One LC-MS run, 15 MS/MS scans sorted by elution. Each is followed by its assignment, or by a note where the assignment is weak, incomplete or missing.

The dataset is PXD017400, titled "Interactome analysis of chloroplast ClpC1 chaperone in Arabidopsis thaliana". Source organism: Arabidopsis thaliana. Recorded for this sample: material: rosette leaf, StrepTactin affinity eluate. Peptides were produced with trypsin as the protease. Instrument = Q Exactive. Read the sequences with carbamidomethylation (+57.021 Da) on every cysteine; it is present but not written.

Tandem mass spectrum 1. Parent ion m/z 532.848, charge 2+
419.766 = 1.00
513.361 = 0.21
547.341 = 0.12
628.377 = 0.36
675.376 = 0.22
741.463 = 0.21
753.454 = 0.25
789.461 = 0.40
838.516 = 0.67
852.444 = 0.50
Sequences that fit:
* LLPLDLRPK, 0.90
Fragment assignments: 513.36 = y4 | 628.38 = y5 | 741.46 = y6 | 838.52 = y7 | 419.77 = y7(2+)

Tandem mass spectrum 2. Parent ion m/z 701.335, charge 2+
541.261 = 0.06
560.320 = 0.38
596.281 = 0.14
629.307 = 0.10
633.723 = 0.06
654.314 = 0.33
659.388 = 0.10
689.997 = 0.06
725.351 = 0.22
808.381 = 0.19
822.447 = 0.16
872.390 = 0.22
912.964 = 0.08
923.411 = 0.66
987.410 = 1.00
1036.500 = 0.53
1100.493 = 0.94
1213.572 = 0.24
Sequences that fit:
* STILDM(ox)AGTFSDK, 0.99
Fragment assignments: 654.31 = y6 | 725.35 = y7 | 872.39 = y8 | 987.41 = y9 | 1100.49 = y10 | 1213.57 = y11 | 808.38 = y8-CH4SO | 923.41 = y9-CH4SO | 1036.50 = y10-CH4SO

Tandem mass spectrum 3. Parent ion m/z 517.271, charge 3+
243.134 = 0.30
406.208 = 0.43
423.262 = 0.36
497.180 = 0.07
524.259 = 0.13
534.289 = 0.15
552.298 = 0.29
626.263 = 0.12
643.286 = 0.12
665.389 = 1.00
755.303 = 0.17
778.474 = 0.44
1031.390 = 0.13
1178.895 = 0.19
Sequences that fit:
* SANQQNEILEYLK, 0.90
Fragment assignments: 423.26 = y3 | 665.39 = y5 | 778.47 = y6 | 643.29 = b6 | 534.29 = y4-H2O | 755.30 = b7-NH3 | 243.13 = internal-EI

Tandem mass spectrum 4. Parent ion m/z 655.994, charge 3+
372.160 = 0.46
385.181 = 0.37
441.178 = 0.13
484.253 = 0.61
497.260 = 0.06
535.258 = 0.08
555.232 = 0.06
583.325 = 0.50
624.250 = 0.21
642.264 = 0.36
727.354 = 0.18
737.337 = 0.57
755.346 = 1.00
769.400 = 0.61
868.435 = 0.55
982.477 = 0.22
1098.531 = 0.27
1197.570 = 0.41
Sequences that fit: no peptide assigned

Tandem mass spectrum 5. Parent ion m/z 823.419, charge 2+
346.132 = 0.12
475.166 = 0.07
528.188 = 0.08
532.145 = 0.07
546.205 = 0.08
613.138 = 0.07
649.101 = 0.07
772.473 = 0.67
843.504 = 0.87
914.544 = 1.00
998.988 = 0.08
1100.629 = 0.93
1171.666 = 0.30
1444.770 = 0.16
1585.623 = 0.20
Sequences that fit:
* SEEEAWAAGGSGILLR, 0.90
Fragment assignments: 772.47 = y8 | 843.50 = y9 | 914.54 = y10 | 1100.63 = y11 | 1171.67 = y12 | 475.17 = b4 | 546.21 = b5 | 528.19 = b5-H2O

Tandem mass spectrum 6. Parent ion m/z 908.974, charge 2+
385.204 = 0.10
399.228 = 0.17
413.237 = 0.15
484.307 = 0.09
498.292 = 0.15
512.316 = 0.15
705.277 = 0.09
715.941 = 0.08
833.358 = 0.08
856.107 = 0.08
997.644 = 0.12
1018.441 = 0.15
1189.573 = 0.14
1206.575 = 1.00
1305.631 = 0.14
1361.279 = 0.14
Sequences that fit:
* AEVVLVEMQNHHVSPK, 0.60
Fragment assignments: 1206.58 = y10 | 1305.63 = y11 | 399.23 = b4 | 512.32 = b5 | 413.24 = y4-NH3

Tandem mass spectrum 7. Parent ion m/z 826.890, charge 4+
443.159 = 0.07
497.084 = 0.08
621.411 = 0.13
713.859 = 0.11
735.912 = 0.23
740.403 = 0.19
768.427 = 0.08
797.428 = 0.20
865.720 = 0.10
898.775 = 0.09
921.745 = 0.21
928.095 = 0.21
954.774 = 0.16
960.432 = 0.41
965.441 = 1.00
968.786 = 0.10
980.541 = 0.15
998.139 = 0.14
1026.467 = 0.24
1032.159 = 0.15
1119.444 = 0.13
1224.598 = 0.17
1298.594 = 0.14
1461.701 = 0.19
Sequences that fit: no confident match

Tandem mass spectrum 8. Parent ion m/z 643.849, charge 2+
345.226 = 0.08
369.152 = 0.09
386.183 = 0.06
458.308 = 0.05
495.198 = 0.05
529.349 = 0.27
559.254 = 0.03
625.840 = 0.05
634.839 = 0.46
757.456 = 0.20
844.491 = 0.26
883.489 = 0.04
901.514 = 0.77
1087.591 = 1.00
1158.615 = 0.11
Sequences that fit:
* QAWGSLDALIGR, 0.99
Fragment assignments: 345.23 = y3 | 458.31 = y4 | 529.35 = y5 | 757.46 = y7 | 844.49 = y8 | 901.51 = y9 | 1087.59 = y10 | 1158.62 = y11 | 386.18 = b3 | 369.15 = b3-NH3 | 634.84 = precursor-H2O(2+)

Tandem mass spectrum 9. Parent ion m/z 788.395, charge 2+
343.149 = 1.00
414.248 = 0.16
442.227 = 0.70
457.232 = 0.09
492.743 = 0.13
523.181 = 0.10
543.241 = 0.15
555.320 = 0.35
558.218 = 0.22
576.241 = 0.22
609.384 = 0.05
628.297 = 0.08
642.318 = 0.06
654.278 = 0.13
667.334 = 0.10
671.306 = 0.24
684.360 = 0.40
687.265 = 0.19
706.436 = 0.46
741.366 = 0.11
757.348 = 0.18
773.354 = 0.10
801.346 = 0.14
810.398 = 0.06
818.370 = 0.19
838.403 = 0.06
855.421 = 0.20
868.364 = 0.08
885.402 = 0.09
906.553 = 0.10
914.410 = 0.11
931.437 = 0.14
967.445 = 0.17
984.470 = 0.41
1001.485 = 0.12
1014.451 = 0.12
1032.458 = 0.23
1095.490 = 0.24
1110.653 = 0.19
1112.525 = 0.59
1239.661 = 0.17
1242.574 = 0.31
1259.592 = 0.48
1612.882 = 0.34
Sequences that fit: no reliable match

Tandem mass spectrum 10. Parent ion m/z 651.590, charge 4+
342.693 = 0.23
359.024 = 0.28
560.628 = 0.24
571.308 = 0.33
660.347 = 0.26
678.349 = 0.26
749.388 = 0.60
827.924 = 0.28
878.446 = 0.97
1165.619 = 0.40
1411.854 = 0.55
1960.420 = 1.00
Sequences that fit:
* DKYSLAAVTNDIFTKEDGEFLVK, 0.60
Fragment assignments: 1165.62 = y10 | 827.92 = y14(2+) | 878.45 = y15(2+) | 678.35 = b6 | 749.39 = b7

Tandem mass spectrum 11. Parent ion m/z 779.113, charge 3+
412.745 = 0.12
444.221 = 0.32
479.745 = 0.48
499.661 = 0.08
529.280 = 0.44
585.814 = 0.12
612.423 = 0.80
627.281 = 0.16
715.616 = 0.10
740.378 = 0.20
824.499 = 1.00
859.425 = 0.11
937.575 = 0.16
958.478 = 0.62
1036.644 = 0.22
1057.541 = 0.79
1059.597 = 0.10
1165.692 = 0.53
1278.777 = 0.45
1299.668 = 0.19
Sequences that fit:
* RGGSPGDLFAVIEVIPDPVLKR, 0.90
Fragment assignments: 612.42 = y5 | 824.50 = y7 | 412.75 = y7(2+) | 937.58 = y8 | 1036.64 = y9 | 1165.69 = y10 | 1278.78 = y11 | 627.28 = b7 | 740.38 = b8 | 444.22 = b9(2+) | 958.48 = b10 | 479.75 = b10(2+) | 1057.54 = b11 | 529.28 = b11(2+) | 585.81 = b12(2+) | 1299.67 = b13

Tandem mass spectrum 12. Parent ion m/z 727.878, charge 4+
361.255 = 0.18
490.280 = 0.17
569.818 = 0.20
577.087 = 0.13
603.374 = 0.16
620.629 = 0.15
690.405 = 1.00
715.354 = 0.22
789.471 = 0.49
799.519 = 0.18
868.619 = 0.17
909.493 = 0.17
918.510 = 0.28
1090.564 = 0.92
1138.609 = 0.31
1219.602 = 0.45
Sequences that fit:
* YLPVNIKDIETAGFQEGDEVSLETLK, 0.90
Fragment assignments: 490.28 = y4 | 603.37 = y5 | 690.41 = y6 | 789.47 = y7 | 918.51 = y8 | 1090.56 = y10 | 1219.60 = y11

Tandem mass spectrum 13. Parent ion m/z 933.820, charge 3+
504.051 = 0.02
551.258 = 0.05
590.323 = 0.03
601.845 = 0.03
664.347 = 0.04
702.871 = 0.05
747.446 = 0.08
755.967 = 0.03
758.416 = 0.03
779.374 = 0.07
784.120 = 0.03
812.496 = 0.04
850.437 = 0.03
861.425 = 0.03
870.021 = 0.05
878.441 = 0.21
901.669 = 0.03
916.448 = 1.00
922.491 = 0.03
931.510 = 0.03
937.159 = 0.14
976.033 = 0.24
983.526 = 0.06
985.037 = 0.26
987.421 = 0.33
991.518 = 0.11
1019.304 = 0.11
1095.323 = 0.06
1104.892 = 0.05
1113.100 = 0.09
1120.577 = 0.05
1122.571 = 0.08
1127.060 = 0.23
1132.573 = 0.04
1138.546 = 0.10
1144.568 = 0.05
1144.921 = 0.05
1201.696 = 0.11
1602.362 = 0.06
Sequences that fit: unknown

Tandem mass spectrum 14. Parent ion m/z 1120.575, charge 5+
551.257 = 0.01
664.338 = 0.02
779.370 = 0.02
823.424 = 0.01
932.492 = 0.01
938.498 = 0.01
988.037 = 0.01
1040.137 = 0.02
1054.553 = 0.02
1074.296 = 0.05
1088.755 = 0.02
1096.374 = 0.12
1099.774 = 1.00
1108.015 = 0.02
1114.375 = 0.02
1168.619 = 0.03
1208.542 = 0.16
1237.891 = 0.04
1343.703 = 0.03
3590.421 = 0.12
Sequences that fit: unknown

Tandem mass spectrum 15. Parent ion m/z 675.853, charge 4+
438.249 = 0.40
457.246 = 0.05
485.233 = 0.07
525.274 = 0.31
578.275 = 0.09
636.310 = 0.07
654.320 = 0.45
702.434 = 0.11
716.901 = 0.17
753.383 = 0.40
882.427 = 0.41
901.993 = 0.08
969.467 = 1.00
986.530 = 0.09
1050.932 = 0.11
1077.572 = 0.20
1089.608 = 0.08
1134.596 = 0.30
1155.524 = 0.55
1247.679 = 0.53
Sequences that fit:
* AGGIGEVM(ox)PAHILLGIWSEVESPGHK, 0.90
Fragment assignments: 438.25 = y4 | 525.27 = y5 | 654.32 = y6 | 753.38 = y7 | 882.43 = y8 | 969.47 = y9 | 1155.52 = y10 | 578.28 = y10(2+) | 485.23 = b6 | 636.31 = y6-H2O